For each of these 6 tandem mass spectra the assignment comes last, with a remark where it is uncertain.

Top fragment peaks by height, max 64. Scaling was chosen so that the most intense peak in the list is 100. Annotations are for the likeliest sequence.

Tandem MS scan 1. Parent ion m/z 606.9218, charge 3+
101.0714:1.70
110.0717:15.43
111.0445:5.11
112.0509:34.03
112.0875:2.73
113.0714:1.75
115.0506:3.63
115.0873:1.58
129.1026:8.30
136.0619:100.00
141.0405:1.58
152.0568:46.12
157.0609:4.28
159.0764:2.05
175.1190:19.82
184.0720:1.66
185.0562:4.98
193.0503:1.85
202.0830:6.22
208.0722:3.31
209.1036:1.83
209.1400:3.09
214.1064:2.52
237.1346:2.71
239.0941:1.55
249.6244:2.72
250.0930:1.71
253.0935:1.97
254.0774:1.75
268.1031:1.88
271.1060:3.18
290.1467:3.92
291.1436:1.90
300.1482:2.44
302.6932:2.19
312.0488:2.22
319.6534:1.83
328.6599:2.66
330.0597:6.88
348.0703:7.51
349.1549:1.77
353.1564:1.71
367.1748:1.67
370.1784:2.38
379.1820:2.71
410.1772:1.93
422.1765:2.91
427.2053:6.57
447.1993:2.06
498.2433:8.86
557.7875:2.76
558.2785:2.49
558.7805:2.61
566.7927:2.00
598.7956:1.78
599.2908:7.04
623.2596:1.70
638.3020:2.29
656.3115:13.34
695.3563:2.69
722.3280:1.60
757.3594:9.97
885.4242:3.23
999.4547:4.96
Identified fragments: 175.1190: y1, 290.1467: y2, 427.2053: y3, 214.1064: y3++, 498.2433: y4, 249.6244: y4++, 599.2908: y5, 300.1482: y5++, 656.3115: y6, 328.6599: y6++, 757.3594: y7, 379.1820: y7++, 885.4242: y9, 999.4547: y10, 202.0830: b2, 410.1772: y3-NH3, 291.1436: y5-H2O++, 638.3020: y6-H2O, 319.6534: y6-H2O++, 370.1784: y7-H2O++, 184.0720: b2-H2O, 185.0562: b2-NH3, 271.1060: b3-H3PO4, 623.2596: b6-H3PO4, 722.3280: b7-H3PO4, 447.1993: b9-H3PO4++, 353.1564: internal SQH, 367.1748: internal GTAH, 101.0714: Imm-Q, 110.0717: Imm-H, 112.0875: Imm-R-NH3
Rank 1: SNS[Phospho]SQHVNGATGTAHDR
Reliability: possible, 60%
Also possible: SNSS[Phospho]QHVNGATGTAHDR - unlikely, 35%
The doubt is over which residue is modified.
Measured neutral mass: 1817.744 Da

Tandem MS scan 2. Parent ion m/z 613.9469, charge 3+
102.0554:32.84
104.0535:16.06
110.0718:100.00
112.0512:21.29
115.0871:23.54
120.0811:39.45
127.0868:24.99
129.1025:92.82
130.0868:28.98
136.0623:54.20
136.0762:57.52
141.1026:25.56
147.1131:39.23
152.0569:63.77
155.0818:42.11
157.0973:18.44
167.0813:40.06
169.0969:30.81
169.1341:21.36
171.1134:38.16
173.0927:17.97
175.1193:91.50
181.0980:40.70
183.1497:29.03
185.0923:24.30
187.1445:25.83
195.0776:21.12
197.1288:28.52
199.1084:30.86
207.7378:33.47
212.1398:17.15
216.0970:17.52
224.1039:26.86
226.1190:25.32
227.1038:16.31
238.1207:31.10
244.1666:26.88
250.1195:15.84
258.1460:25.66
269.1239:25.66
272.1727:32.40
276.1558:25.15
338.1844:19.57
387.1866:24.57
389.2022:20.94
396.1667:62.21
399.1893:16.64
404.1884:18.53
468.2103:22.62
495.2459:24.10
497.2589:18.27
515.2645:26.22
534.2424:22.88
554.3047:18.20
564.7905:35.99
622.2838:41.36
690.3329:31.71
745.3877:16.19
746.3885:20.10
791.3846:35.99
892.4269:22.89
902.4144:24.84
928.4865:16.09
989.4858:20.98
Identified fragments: 147.1131: y1, 276.1558: y2, 534.2424: y4, 690.3329: y6, 791.3846: y7, 892.4269: y8, 989.4858: y9, 495.2459: y9++, 173.0927: b2, 129.1025: y1-H2O, 130.0868: y1-NH3, 258.1460: y2-H2O, 387.1866: y3-H2O, 155.0818: b2-H2O, 102.0554: Imm-E
Rank 1: ATS[Phospho]PTAELPTTGVEEEK
Reliability: likely, 75%
Also possible: ATSPT[Phospho]AELPTTGVEEEK - unlikely, 20%
The doubt is over which residue is modified.
Measured neutral mass: 1838.819 Da

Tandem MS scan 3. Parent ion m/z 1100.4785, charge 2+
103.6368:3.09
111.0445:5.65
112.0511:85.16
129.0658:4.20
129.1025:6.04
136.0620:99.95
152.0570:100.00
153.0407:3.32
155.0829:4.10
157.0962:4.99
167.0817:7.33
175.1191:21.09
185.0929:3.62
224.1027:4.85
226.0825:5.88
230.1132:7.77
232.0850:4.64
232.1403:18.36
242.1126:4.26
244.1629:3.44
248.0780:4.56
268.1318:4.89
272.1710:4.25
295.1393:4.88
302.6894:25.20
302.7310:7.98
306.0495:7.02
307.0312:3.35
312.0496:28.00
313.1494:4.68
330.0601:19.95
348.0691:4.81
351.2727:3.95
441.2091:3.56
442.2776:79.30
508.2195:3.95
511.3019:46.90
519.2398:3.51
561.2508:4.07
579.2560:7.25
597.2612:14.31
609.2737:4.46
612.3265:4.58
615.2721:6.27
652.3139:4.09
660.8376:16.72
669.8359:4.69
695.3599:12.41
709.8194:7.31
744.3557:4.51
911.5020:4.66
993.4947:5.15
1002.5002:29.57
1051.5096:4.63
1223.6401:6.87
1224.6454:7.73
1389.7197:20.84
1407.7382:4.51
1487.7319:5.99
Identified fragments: nothing assigned
Rank 1: no peptide assigned
Measured neutral mass: 2198.942 Da

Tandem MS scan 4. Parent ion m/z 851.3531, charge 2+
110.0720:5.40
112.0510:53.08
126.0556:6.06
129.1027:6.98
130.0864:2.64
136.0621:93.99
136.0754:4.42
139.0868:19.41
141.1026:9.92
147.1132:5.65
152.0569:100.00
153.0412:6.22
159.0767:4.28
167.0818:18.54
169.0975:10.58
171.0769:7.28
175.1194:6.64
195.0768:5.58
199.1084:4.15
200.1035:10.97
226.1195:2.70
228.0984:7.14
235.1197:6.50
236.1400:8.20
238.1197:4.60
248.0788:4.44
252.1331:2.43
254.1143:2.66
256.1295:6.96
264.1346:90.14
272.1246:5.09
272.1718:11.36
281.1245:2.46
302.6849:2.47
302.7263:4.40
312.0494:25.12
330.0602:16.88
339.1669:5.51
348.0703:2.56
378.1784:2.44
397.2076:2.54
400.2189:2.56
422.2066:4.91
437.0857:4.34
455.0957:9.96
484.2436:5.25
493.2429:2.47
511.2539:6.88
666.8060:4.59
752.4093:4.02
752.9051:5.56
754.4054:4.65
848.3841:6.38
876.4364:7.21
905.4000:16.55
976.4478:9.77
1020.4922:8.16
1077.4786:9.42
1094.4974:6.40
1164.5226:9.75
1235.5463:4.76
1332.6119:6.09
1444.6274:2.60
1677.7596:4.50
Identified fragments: nothing assigned
Rank 1: unassigned
Measured neutral mass: 1700.692 Da

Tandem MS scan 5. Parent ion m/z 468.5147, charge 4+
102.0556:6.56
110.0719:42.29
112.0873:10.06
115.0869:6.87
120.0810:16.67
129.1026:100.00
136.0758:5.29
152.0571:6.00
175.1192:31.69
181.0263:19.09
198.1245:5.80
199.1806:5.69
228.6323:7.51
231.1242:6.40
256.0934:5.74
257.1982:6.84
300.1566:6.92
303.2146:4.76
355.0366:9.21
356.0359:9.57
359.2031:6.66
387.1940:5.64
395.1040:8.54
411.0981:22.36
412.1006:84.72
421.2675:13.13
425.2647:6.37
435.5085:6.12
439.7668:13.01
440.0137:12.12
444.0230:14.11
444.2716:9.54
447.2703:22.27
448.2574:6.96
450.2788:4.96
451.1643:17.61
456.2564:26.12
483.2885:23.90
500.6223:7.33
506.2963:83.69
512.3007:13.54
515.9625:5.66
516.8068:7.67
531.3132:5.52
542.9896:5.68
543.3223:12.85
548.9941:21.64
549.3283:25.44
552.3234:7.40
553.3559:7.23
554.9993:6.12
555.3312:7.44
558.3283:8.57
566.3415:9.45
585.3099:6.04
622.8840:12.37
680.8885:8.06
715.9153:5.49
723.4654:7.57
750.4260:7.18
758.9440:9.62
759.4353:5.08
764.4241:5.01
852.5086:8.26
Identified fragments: nothing assigned
Rank 1: unknown
Measured neutral mass: 1870.030 Da

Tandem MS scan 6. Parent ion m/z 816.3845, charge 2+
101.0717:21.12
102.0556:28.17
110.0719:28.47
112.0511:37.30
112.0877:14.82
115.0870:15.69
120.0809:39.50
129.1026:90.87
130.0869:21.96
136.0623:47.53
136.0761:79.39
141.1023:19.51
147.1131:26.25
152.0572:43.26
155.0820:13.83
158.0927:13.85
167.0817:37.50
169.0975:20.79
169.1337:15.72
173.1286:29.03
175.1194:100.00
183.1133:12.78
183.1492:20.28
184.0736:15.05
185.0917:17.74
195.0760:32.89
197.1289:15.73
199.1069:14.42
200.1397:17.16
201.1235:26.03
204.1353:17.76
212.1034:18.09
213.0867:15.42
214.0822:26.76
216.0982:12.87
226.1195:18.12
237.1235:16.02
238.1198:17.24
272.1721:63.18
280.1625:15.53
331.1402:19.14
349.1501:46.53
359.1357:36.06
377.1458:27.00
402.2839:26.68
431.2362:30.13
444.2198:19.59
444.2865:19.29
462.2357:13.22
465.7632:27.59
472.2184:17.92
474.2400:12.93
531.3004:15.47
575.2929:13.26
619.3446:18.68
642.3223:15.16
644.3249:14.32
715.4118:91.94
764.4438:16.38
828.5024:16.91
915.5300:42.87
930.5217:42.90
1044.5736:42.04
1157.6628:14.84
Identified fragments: 175.1194: y1, 402.2839: y3, 715.4118: y6, 828.5024: y7, 915.5300: y8, 1044.5736: y9, 1157.6628: y10, 158.0927: y1-NH3, 214.0822: b3-H3PO4, 377.1458: b4-H3PO4, 102.0556: Imm-E, 112.0877: Imm-R-NH3, 136.0761: Imm-Y
Rank 1: S[Phospho]SGYIESLPTDVKR
Reliability: possible, 55%
Also possible: SS[Phospho]GYIESLPTDVKR - possible, 40%
The doubt is over which residue is modified.
Measured neutral mass: 1630.754 Da

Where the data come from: Sample organism: Neurospora crassa. Mycelia lysed, reduced, alkylated, trypsin digested, C18 desalted; 200 µg peptides enriched for phosphopeptides by Fe3+-NTA IMAC; label-free LC-MS/MS on Q Exactive (HF) for global and phospho-proteome.